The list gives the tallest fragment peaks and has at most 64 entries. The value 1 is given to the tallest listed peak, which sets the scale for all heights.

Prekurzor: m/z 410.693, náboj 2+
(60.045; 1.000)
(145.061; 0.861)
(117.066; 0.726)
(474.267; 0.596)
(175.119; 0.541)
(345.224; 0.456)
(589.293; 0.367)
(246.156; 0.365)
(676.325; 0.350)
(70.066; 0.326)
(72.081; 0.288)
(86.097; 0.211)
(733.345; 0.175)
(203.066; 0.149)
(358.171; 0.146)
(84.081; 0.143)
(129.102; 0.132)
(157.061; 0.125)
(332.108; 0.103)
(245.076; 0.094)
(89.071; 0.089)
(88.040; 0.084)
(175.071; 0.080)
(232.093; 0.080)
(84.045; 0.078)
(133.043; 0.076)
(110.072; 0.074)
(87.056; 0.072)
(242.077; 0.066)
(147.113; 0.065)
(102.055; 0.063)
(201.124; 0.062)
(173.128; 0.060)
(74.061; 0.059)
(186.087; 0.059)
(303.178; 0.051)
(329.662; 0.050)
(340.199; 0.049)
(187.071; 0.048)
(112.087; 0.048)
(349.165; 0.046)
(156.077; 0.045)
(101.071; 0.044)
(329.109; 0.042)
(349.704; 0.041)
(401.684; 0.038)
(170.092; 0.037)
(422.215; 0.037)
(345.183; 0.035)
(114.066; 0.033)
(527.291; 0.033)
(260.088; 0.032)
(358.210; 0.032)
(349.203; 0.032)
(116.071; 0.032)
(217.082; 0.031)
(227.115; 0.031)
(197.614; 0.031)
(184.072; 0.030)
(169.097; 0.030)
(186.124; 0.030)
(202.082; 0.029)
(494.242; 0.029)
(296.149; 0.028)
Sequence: SGSDEVAR (confidence 99%)
PTMs: none; Monoisotopic mass: 819.3723 Da; Bond coverage: 7 of 7; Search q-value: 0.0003; Protein match: Complement C3 (C3, A0A8C0NYP3); Residues: 1621-1628; Order not fixed by the main ion series: none
Fragment ions:
* 175.119 = y1
* 246.156 = y2
* 345.224 = y3
* 474.267 = y4
* 589.293 = y5
* 676.325 = y6
* 733.345 = y7
* 145.061 = b2
* 232.093 = b3
* 329.662 = y6-18^2
* 358.171 = y7-18^2
* 329.109 = b4-18
* 60.045 = a1
* 117.066 = a2
* 401.684 = precursor-18^2
* 175.071 = int. SD-28
* 203.066 = int. SD
* 217.082 = int. DE-28
* 242.077 = int. GSD-18
* 245.076 = int. DE
* 260.088 = int. GSD
* 332.108 = int. SDE
* 72.081 = imm V
* 84.045 = imm E-18
* 88.040 = imm D
* 102.055 = imm E
* 112.087 = imm R-17

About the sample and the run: The sample is from Canis lupus familiaris. Conditions of this sample: strain: adipose-derived mesenchymal stem cells; material: secretome (conditioned culture medium); health: healthy donor; medium: serum-free DMEM low glucose, 48 h; extract: TCA/deoxycholate protein precipitation, trypsin digest. Proteolysis was carried out with trypsin. Measurements were performed with Q Exactive Plus as the instrument.